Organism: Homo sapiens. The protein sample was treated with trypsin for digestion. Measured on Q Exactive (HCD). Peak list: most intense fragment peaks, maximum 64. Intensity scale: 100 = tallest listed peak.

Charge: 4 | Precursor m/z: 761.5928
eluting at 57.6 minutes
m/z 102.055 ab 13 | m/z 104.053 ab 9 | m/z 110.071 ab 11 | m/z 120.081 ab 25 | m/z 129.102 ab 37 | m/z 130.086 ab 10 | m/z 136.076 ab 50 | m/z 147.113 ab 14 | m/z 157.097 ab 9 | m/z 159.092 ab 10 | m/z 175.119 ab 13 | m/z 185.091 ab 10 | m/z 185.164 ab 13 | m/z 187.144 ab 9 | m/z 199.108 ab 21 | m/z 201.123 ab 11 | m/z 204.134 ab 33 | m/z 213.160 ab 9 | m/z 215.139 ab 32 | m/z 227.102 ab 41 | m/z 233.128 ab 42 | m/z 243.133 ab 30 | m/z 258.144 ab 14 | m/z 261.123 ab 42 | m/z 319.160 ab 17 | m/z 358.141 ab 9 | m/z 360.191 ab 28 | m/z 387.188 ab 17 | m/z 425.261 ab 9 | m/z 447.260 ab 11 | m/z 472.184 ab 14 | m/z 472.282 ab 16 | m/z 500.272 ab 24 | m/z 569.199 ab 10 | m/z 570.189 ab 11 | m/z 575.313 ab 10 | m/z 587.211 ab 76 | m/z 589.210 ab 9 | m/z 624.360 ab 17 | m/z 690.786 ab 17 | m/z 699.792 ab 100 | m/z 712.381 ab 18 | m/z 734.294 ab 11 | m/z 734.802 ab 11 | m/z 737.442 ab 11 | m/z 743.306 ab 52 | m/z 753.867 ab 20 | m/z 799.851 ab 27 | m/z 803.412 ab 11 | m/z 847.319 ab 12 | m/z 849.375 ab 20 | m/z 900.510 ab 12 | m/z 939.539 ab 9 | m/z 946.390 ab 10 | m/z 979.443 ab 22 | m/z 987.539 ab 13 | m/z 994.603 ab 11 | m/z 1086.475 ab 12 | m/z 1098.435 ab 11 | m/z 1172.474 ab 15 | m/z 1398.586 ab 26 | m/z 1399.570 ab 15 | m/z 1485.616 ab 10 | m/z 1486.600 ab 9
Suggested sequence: LESGLPEMNDPYVLSPEDDDDHQKDGK (confidence 99%)
Modifications: none
Calculated mass: 3042.3400 Da
Mass error: +0.7 ppm
Bond coverage: 15 of 26
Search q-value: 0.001
Protein's organism: Homo sapiens
Cleavage: one end was not made by the enzyme
Labelled peaks:
m/z 102.06: imm E
m/z 104.05: imm M
m/z 110.07: imm H
m/z 129.10: y1-H2O
m/z 130.09: y1-NH3
m/z 136.08: imm Y
m/z 147.11: y1
m/z 157.10: internal-SP-CO
m/z 185.09: internal-SP
m/z 185.16: internal-VL-CO
m/z 199.11: internal-PE-CO
m/z 201.12: internal-LS
m/z 204.13: y2
m/z 213.16: internal-VL
m/z 215.14: a2
m/z 227.10: internal-PE
m/z 233.13: internal-PY-CO
m/z 243.13: b2
m/z 258.14: internal-SGL
m/z 261.12: internal-PY
m/z 319.16: y3
m/z 358.14: internal-PEM
m/z 360.19: internal-PYV
m/z 387.19: b4
m/z 447.26: y4
m/z 472.18: internal-PEMN
m/z 500.27: b5
m/z 575.31: y5
m/z 587.21: internal-PEMND
m/z 690.79: y12-H2O++
m/z 699.79: y12++
m/z 712.38: y6
m/z 734.29: y13-H2O++
m/z 734.80: y13-NH3++
m/z 743.31: y13++
m/z 799.85: y14++
m/z 849.38: y15++
m/z 979.44: y17++
m/z 1086.48: b10
m/z 1172.47: y10
m/z 1398.59: y12
m/z 1485.62: y13